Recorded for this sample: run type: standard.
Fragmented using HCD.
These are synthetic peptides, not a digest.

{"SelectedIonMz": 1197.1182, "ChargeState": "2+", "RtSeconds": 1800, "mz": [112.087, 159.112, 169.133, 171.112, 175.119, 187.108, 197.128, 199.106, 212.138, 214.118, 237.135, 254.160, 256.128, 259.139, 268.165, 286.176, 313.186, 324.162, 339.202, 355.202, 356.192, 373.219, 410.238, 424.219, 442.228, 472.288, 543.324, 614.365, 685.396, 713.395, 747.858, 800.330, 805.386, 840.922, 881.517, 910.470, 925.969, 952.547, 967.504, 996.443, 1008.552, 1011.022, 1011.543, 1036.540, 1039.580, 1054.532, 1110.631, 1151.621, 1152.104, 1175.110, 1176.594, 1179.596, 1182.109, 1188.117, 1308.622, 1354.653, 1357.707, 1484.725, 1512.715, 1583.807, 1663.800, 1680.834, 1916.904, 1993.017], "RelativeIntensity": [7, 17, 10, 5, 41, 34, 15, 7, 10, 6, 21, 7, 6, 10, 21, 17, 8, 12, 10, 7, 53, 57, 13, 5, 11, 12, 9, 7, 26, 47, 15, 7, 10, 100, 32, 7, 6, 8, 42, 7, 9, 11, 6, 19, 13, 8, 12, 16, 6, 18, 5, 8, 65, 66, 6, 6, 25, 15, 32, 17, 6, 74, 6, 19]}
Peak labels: 175.119: y1; 373.219: y3; 472.288: y4; 543.324: y5; 614.365: y6; 685.396: y7; 881.517: y9; 952.547: y10; 1039.580: y11; 1110.631: y12; 1357.707: y14; 1583.807: y16; 1680.834: y17; 840.922: y17^2; 967.504: y19^2; 1054.532: y21^2; 187.108: b2; 286.176: b3; 713.395: b7; 1036.540: b10; 1354.653: b13; 1512.715: b15; 805.386: b16^2; 925.969: b19^2; 1011.022: b21^2; 259.139: y2-17; 356.192: y3-17; 1663.800: y17-17; 910.470: y18-17^2; 268.165: b3-18; 355.202: b4-18; 442.228: b5-18; 747.858: b15-18^2; 159.112: a2; 1008.552: a10; 1484.725: a15; 1188.117: precursor-18^2; 169.133: internal-PV-28; 171.112: internal-VA; 197.128: internal-PV; 199.106: internal-PT; 214.118: internal-AAA; 254.160: internal-PR; 256.128: internal-SAP; 313.186: internal-VAAA; 339.202: internal-APVA; 410.238: internal-PVAAA; 112.087: immonium R-17
Best hit: SVVSSPRPPEC(+57.02)SASAPVAAAVPTR - high
Monoisotopic mass: 2392.2169 Da
Measured neutral mass: 2392.222 Da
Order not shown by the fragments: S1-V2, P6-R7, P9-E10, C11-S12, P22-T23